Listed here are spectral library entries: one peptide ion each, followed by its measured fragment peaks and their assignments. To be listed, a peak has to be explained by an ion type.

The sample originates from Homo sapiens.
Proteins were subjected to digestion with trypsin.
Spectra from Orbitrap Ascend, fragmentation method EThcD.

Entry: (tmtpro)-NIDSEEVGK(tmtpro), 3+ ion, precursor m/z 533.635
m_z = 508.3412; y = 100; ion = y2
m_z = 549.3678; y = 22; ion = c2
m_z = 664.3968; y = 38; ion = c3
m_z = 720.4305; y = 30; ion = z4
m_z = 863.4505; y = 23; ion = b5
m_z = 880.4704; y = 28; ion = c5
m_z = 992.4839; y = 44; ion = b6
m_z = 1009.5197; y = 52; ion = c6
m_z = 1067.5548; y = 33; ion = y7
m_z = 1164.6165; y = 47; ion = z8
Certainty: 99%

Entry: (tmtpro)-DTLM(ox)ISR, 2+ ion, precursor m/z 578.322
m_z = 245.1243; y = 15; ion = y2-17
m_z = 506.2514; y = 38; ion = z4
m_z = 507.2593; y = 65; ion = z4+1
m_z = 522.2699; y = 43; ion = y4
m_z = 546.3218; y = 65; ion = prec-64^2+
m_z = 619.3351; y = 86; ion = z5
m_z = 635.3520; y = 11; ion = y5
m_z = 719.3741; y = 32; ion = y6-17
m_z = 720.3829; y = 94; ion = z6
m_z = 721.3912; y = 100; ion = z6+1
m_z = 736.4002; y = 23; ion = y6
m_z = 997.5397; y = 38; ion = c6-1
m_z = 998.5506; y = 79; ion = c6
Certainty: 99%

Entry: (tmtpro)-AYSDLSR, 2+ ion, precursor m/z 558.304
m_z = 245.1242; y = 20; ion = y2-17
m_z = 359.2160; y = 24; ion = z3
m_z = 360.2240; y = 12; ion = z3+1
m_z = 375.2346; y = 8; ion = y3
m_z = 474.2437; y = 22; ion = z4
m_z = 475.2509; y = 100; ion = z4+1
m_z = 562.2823; y = 55; ion = z5+1
m_z = 577.2918; y = 5; ion = y5
m_z = 724.3388; y = 45; ion = z6
m_z = 741.3728; y = 8; ion = b4
m_z = 758.3965; y = 7; ion = c4
m_z = 870.4741; y = 7; ion = c5-1
m_z = 957.5096; y = 17; ion = c6-1
m_z = 958.5167; y = 42; ion = c6
Certainty: 99%